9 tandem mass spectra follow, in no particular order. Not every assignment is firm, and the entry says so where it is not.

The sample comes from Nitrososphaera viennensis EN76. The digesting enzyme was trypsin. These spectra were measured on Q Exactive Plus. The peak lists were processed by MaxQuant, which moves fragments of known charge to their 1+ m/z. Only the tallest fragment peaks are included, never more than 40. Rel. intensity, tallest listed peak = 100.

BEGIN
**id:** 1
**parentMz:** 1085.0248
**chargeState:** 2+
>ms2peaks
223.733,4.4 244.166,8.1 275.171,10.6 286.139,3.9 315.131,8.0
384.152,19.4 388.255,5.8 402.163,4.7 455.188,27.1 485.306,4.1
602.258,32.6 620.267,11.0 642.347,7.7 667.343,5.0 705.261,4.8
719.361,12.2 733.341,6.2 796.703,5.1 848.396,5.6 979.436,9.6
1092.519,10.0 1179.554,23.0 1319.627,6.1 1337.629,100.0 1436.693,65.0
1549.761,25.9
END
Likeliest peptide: SAGADAFLVGTSIMETDDIGAK
Conf.: 0.99
Chemical formula: C92H149N23O35S | Theoretical neutral mass: 2168.0307 Da | Error: +2.0 ppm | Intensity explained: 91% | Backbone bonds with an ion: 11 of 21 | Species: Nitrososphaera viennensis | Observed mass: 2168.035 Da
Annotation: 275.171 (y3); 388.255 (y4); 719.361 (y7); 848.396 (y8); 979.436 (y9); 1092.519 (y10); 1179.554 (y11); 1337.629 (y13); 1436.693 (y14); 1549.761 (y15); 402.163 (b5); 620.267 (b7); 733.341 (b8); 1319.627 (y13-H2O); 384.152 (b5-H2O); 455.188 (b6-H2O); 602.258 (b7-H2O); 286.139 (int(DIG)); 315.131 (int(AGAD))

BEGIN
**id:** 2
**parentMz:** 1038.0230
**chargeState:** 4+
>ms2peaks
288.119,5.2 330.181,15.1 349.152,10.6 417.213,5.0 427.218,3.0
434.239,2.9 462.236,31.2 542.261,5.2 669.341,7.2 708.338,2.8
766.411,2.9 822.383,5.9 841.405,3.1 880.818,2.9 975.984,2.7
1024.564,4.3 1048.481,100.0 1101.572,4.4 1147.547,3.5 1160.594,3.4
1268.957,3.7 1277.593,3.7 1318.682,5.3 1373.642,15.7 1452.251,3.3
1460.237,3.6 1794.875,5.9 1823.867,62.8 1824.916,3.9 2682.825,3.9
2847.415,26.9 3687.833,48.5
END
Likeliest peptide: LSFNPITDELTAPDGTKFKLHPPGQAPEVPENGFQNSR
Conf.: 0.60
Other possibilities: anything else (0.40)
Observed mass: 4148.063 Da
Annotation: 708.338 (y6); 822.383 (y7); 1048.481 (y9); 1147.547 (y10); 1373.642 (y12); 1823.867 (y17); 2847.415 (y26); 3687.833 (y34); 462.236 (b4); 330.181 (b3-H2O); 542.261 (b5-NH3); 434.239 (a4); 349.152 (int(SFN)); 427.218 (int(PITD)); 669.341 (int(PITDEL))

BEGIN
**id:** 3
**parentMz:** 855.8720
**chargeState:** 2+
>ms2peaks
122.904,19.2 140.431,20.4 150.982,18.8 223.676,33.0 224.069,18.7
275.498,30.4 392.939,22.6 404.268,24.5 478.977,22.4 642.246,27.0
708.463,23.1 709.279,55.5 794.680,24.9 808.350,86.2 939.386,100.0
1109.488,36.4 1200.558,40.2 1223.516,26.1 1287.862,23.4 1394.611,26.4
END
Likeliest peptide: QSTGNNGLMVNMC[+57.0215]ER
Conf.: 0.90
Chemical formula: C65H111N23O25S3 | Theoretical neutral mass: 1709.7284 Da | Error: +0.6 ppm | Intensity explained: 53% | Backbone bonds with an ion: 6 of 14 | Species: Nitrososphaera viennensis | Observed mass: 1709.729 Da
Annotation: 709.279 (y5); 808.350 (y6); 939.386 (y7); 1109.488 (y9); 1223.516 (y10); 1394.611 (y12); 642.246 (b7-NH3)

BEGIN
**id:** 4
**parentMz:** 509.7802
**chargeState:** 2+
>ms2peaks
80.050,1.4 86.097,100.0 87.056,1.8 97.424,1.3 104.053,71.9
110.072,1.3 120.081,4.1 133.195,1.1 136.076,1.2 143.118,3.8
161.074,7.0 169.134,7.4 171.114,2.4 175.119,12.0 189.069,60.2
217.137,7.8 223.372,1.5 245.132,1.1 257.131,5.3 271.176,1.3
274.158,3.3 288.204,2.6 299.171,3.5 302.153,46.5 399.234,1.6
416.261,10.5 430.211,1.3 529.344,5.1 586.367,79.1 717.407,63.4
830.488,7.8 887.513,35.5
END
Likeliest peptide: MGLMGIQLR
Conf.: 0.99
Chemical formula: C43H79N13O11S2 | Theoretical neutral mass: 1017.5463 Da | Error: -0.5 ppm | Intensity explained: 95% | Backbone bonds with an ion: 8 of 8 | Species: Nitrososphaera viennensis | Observed mass: 1017.546 Da
Annotation: 175.119 (y1); 288.204 (y2); 416.261 (y3); 529.344 (y4); 586.367 (y5); 717.407 (y6); 830.488 (y7); 887.513 (y8); 189.069 (b2); 302.153 (b3); 271.176 (y2-NH3); 399.234 (y3-NH3); 161.074 (a2); 274.158 (a3); 143.118 (int(GL-CO)); 171.114 (int(GL)); 217.137 (int(LM-CO)); 245.132 (int(LM)); 299.171 (int(GIQ)); 430.211 (int(MGIQ)); 86.097 (immonium L/I); 104.053 (immonium M)

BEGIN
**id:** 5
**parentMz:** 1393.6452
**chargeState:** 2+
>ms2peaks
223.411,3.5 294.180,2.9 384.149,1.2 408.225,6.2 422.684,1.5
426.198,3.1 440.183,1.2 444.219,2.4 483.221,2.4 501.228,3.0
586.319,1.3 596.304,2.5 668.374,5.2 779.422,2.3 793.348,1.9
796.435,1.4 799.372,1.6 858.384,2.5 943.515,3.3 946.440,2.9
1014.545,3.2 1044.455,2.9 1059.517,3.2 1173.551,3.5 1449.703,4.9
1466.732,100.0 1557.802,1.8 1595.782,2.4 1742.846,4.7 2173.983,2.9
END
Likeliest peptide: AVEGGSIEDADFEPPEEAFQFINFK
Conf.: 0.90
Chemical formula: C127H180N28O43 | Theoretical neutral mass: 2785.2759 Da | Error: -0.0 ppm | Intensity explained: 82% | Backbone bonds with an ion: 11 of 24 | Species: Nitrososphaera viennensis | Observed mass: 2785.276 Da
Annotation: 294.180 (y2); 408.225 (y3); 668.374 (y5); 796.435 (y6); 943.515 (y7); 1014.545 (y8); 1466.732 (y12); 1595.782 (y13); 1742.846 (y14); 501.228 (b6); 858.384 (b9); 1044.455 (b11); 779.422 (y6-NH3); 1449.703 (y12-NH3); 483.221 (b6-H2O); 596.304 (b7-H2O)

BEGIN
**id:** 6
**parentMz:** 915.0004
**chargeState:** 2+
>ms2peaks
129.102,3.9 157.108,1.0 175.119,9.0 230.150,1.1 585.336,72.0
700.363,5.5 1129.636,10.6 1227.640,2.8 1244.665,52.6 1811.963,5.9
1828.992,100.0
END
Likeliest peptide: RSVLFLNLADDPAIER
Conf.: 0.60
Other possibilities: anything else (0.40)
Observed mass: 1827.986 Da
Annotation: 175.119 (y1); 585.336 (y5); 700.363 (y6); 1129.636 (b10); 1244.665 (b11); 157.108 (y1-H2O); 1227.640 (b11-NH3); 1828.992 (parent)

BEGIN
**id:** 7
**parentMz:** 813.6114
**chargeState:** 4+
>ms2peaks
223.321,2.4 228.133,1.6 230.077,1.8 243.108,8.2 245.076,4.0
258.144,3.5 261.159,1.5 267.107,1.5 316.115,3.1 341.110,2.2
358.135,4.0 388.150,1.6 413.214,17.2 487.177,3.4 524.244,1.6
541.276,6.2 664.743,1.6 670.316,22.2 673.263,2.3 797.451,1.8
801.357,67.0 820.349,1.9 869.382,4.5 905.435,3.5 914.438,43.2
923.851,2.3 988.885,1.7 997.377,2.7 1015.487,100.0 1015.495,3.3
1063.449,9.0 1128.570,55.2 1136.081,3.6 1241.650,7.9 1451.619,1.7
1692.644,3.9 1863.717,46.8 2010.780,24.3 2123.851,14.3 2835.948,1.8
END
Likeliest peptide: GNADEADEKYHDMGTNDFLITLMEQHEK
Conf.: 0.90
Chemical formula: C137H207N37O51S2 | Theoretical neutral mass: 3250.4183 Da | Error: -0.6 ppm | Intensity explained: 91% | Backbone bonds with an ion: 13 of 27 | Species: Nitrososphaera viennensis | Observed mass: 3250.416 Da
Annotation: 413.214 (y3); 541.276 (y4); 670.316 (y5); 801.357 (y6); 914.438 (y7); 1015.487 (y8); 1128.570 (y9); 1241.650 (y10); 243.108 (b3); 358.135 (b4); 487.177 (b5); 673.263 (b12++); 1863.717 (b17); 2010.780 (b18); 2123.851 (b19); 258.144 (y2-H2O); 524.244 (y4-NH3); 341.110 (b4-NH3); 923.851 (b17-NH3++); 997.377 (b18-NH3++); 230.077 (int(ND)); 245.076 (int(DE)); 261.159 (int(FL)); 267.107 (int(HE)); 316.115 (int(ADE))

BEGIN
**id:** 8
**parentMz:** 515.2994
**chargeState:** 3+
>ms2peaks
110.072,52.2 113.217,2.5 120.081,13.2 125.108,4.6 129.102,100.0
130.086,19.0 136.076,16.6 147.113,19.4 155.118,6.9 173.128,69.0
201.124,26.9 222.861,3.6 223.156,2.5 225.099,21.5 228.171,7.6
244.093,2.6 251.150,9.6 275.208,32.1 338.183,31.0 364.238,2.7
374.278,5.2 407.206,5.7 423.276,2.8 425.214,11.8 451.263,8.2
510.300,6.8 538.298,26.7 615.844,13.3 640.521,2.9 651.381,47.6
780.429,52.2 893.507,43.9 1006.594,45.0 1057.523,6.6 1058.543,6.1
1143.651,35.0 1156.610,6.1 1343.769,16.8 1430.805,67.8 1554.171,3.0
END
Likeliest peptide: LSLSHLIEGGYVKK
Conf.: 0.99
Chemical formula: C71H118N18O20 | Theoretical neutral mass: 1542.8770 Da | Error: -0.4 ppm | Intensity explained: 93% | Backbone bonds with an ion: 11 of 13 | Species: Nitrososphaera viennensis | Observed mass: 1542.876 Da
Annotation: 147.113 (y1); 275.208 (y2); 374.278 (y3); 780.429 (y7); 1006.594 (y9); 1143.651 (y10); 615.844 (y11++); 1343.769 (y12); 1430.805 (y13); 201.124 (b2); 538.298 (b5); 651.381 (b6); 893.507 (b8); 129.102 (y1-H2O); 130.086 (y1-NH3); 173.128 (a2); 510.300 (a5); 223.156 (int(HL-CO)); 225.099 (int(SH)); 228.171 (int(VK)); 244.093 (int(EGG)); 251.150 (int(HL)); 338.183 (int(LSH)); 364.238 (int(HLI)); 425.214 (int(SLSH)); 451.263 (int(LSHL)); 110.072 (immonium H); 136.076 (immonium Y)

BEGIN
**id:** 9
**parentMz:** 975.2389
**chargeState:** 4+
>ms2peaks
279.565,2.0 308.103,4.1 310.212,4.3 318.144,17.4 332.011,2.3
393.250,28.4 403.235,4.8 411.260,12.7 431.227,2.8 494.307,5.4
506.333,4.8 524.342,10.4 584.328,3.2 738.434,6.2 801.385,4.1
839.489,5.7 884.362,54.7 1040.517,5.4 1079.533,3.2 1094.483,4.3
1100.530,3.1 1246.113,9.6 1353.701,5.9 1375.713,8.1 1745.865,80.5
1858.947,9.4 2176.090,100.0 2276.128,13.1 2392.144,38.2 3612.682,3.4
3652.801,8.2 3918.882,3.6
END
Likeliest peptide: FC[+57.0215]DSFNIPIVTLVDTPGYLPGTDQEHNGIIRHGSK
Conf.: 0.90
Chemical formula: C173H265N47O54S | Theoretical neutral mass: 3896.9156 Da | Error: +2.8 ppm | Intensity explained: 77% | Backbone bonds with an ion: 10 of 34 | Species: Nitrososphaera viennensis | Observed mass: 3896.926 Da
Annotation: 584.328 (y5); 1375.713 (y12); 1745.865 (y16); 1858.947 (y17); 2176.090 (y20); 2392.144 (y22); 1246.113 (y23++); 308.103 (b2); 884.362 (b7); 1094.483 (b9); 1079.533 (y20-H2O++); 310.212 (int(PIV)); 318.144 (int(PGY)); 411.260 (int(PIVT)); 431.227 (int(PGYL)); 524.342 (int(PIVTL))